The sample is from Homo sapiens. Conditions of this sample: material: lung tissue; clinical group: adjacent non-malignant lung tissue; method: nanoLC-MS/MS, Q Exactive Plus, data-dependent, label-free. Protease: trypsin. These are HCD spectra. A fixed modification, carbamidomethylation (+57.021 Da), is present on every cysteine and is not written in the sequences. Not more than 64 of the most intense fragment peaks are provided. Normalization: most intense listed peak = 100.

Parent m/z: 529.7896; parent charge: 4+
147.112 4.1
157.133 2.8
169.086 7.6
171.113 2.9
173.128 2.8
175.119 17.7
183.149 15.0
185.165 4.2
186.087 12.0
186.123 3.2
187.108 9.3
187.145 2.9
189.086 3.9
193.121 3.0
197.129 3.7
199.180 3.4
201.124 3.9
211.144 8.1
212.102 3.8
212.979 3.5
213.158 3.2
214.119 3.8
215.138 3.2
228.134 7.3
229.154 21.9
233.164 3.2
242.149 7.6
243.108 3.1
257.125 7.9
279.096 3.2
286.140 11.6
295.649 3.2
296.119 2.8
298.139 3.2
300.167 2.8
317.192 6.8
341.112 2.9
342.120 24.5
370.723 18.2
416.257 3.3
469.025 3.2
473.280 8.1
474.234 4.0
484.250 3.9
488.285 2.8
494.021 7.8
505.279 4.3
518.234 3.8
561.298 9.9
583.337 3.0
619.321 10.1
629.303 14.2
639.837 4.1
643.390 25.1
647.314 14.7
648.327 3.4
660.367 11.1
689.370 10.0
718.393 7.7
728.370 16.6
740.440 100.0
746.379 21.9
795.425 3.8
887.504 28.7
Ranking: {"YGAAGLGGVLGGAGQFPLGGVAAR": "probable"}
Modified residues: none
Calculated monoisotopic mass: 2115.1225 Da
Precursor error: +3.2 ppm
Intensity explained: 62%
Backbone bonds with an ion: 9 of 23
Species: Homo sapiens
Precursor neutral mass: 2115.129 Da
Stretches of unproven order: Y1-G8, L10-Q15, L18-G19
Interpreted peaks:
mz,ion
171.11,internal GL
175.12,y1
183.15,internal PL-CO
185.17,internal VL-CO
186.09,internal GQ
211.14,internal PL
213.16,internal VL
214.12,internal GGV
228.13,internal GLG
242.15,internal AGL
243.11,internal GGAG
257.13,internal AGQ
300.17,y3-NH3
317.19,y3
370.72,y8(2+)
416.26,y4
473.28,y5
619.32,a8
629.30,b8-H2O
643.39,y7
647.31,b8
728.37,b9-H2O
740.44,y8
746.38,b9
887.50,y9